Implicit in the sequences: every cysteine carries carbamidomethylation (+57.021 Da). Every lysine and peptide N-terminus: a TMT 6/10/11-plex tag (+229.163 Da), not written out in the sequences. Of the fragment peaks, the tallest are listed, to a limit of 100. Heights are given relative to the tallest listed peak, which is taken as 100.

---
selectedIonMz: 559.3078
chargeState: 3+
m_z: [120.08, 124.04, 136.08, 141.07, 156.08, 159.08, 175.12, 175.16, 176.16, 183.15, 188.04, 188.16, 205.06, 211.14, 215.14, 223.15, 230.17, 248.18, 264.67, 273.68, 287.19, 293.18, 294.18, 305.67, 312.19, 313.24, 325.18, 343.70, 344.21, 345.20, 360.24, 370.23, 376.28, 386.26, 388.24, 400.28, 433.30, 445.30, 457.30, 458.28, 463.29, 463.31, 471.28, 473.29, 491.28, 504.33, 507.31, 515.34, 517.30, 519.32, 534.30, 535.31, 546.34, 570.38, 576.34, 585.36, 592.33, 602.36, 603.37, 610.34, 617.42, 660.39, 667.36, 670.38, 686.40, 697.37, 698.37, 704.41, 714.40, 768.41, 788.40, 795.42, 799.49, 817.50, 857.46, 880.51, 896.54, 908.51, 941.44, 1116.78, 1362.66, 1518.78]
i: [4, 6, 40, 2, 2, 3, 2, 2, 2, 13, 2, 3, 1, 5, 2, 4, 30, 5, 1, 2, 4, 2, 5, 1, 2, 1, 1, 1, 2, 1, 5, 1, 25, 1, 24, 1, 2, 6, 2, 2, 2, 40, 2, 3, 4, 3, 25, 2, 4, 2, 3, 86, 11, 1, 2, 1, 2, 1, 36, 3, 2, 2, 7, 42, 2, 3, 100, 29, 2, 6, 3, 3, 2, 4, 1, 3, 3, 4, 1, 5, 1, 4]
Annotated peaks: y1 = 376.28 | y2 = 463.31 | y3 = 610.34 | y3²⁺ = 305.67 | y4 = 667.36 | y5 = 768.41 | b1 = 287.19 | b2 = 388.24 | b3 = 535.31 | b4 = 698.37 | b5 = 795.42 | b6 = 908.51 | y2-H2O = 445.30 | y2-H2O²⁺ = 223.15 | y3-CH4SO = 546.34 | y3-H2O = 592.33 | y3-CH4SO²⁺ = 273.68 | y4-CH4SO = 603.37 | y4-H2O²⁺ = 325.18 | y5-CH4SO = 704.41 | y6-CH4SO = 817.50 | b2-H2O = 370.23 | b3-H2O = 517.30 | a2 = 360.24 | a3 = 507.31 | a4 = 670.38 | a6 = 880.51 | internal TG-H2O = 141.07 | internal TG = 159.08 | internal PL-CO = 183.15 | internal GM(ox) = 205.06 | internal PL = 211.14 | internal LT = 215.14 | internal PLT-H2O = 294.18 | internal PLT = 312.19 | imm. F = 120.08 | imm. Y = 136.08 | whole tag = 230.17
Candidates:
* GTFYPLTGM(ox)SK, probability 99%
Modified residues: oxidation on M9 | Monoisotopic mass: 1674.9057 Da | Error: -2.4 ppm | Observed mass: 1674.902 Da | Residues whose order the peaks leave open: none

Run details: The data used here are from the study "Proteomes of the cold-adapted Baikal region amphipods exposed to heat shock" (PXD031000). Experimental condition: organism: Eulimnogammarus verrucosus; material: whole body; mixed conditions: heat shock (24.6 °C, 24 h), control 6 °C before and after exposition, pooled reference. Digested with trypsin. Instrument for these spectra: Q Exactive. Peaks come from MaxQuant's processed lists, in which most multiply charged fragments are given as 1+.